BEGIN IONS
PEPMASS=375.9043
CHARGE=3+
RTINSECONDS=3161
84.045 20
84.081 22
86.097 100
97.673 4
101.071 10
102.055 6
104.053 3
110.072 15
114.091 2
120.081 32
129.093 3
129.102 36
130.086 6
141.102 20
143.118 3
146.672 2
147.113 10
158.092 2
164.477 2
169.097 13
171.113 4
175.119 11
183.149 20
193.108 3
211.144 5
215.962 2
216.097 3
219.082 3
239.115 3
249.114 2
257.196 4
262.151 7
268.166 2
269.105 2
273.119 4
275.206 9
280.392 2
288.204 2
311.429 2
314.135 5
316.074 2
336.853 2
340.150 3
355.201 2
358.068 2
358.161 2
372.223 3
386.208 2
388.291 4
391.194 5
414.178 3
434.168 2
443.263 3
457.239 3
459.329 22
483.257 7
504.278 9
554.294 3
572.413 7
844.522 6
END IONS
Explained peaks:
147.113,y1 +K
275.206,y2 +K
388.291,y3 +L
459.329,y4 +A
572.413,y5 +I
844.522,y8 +GSQ
169.097,b2 +AP
554.294,b6
129.102,y1-18
130.086,y1-17
257.196,y2-18
141.102,a2
143.118,internal IG-28
171.113,internal IG
183.149,internal PI-28
211.144,internal PI
216.097,internal SQ
268.166,internal PIG
273.119,internal GSQ
483.257,internal PIGSQ
84.045,imm(Q-17)
84.081,imm(K-17)
86.097,imm(L/I)
101.071,imm(Q)
Call: APIGSQIALKK
Estimated confidence: very strong
Other contenders: n/a
Elemental formula: C51H92N14O14
Explained intensity: 68%
Cleavages seen: 7 of 10
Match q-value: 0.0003
From protein: Large ribosomal subunit protein bL21m (LtaPh_1407700, A0A640KH80)
Protein positions: 47-57
Taxon: Leishmania tarentolae
Measured neutral mass: 1124.691 Da
Residues the ladder does not order: A1-P2, G4-Q6

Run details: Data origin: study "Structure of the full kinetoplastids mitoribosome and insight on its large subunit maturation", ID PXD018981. Species listed for the study: Leishmania tarentolae and Trypanosoma cruzi cruzi. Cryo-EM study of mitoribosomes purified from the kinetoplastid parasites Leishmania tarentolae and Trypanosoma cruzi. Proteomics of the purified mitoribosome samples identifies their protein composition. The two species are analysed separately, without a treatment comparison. Enzyme: trypsin. The instrument used was Q Exactive.